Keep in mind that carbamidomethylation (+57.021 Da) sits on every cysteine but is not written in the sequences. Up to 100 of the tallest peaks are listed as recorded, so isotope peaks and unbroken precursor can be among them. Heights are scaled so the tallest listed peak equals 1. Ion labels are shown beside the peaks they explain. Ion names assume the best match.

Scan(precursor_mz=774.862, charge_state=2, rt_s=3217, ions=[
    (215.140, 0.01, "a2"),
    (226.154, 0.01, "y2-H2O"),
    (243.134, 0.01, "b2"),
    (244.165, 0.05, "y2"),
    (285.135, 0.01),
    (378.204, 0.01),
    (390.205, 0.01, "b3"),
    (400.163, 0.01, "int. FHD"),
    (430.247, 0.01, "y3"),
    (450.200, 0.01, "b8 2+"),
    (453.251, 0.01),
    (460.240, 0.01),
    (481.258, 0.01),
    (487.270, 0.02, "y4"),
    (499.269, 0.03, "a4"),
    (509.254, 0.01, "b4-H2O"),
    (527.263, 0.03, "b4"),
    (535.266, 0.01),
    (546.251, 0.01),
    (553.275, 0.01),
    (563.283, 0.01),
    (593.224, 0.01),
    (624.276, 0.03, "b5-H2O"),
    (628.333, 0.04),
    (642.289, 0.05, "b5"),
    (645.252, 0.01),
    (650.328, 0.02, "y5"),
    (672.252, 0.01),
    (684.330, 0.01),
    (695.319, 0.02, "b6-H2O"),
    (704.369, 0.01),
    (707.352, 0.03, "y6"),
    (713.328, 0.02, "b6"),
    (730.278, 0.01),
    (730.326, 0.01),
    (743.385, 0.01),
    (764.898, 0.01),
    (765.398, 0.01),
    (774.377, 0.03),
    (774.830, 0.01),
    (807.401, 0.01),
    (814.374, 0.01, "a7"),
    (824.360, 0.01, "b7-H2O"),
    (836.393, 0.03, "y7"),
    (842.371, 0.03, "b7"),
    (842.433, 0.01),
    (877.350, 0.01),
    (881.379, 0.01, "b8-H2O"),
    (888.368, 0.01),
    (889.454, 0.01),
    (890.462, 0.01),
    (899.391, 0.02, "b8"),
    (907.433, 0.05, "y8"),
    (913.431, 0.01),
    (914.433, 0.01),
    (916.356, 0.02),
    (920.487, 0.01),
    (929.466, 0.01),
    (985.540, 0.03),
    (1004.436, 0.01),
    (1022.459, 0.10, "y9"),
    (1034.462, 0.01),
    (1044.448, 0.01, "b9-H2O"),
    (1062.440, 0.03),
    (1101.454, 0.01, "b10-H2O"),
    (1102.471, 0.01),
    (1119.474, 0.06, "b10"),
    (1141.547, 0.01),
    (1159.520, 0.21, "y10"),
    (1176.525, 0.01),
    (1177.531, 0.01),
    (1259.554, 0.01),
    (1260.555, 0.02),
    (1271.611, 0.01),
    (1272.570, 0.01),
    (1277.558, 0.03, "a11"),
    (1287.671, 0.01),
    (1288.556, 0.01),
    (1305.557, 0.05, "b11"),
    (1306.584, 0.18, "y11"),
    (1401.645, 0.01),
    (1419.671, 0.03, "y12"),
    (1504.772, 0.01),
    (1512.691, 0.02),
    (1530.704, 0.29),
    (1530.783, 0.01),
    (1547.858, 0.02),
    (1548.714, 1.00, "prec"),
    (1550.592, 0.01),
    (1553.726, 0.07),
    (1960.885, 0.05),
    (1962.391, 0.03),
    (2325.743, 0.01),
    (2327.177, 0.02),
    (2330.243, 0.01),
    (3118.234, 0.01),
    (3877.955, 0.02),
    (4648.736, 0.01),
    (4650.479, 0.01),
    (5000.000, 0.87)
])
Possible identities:
* ELFHDAEGYGWPK: 99%
Mods: none
Formula: C73H97N17O21
Calculated monoisotopic mass: 1547.7045 Da
Share of listed intensity explained: 53%
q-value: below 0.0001
Precursor neutral mass: 1547.709 Da

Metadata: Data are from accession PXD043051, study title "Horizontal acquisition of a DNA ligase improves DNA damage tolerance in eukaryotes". The sample is from Adineta vaga. The sample: material: whole animal soluble protein extract. The enzyme used for digestion was trypsin. Data acquired on timsTOF Pro.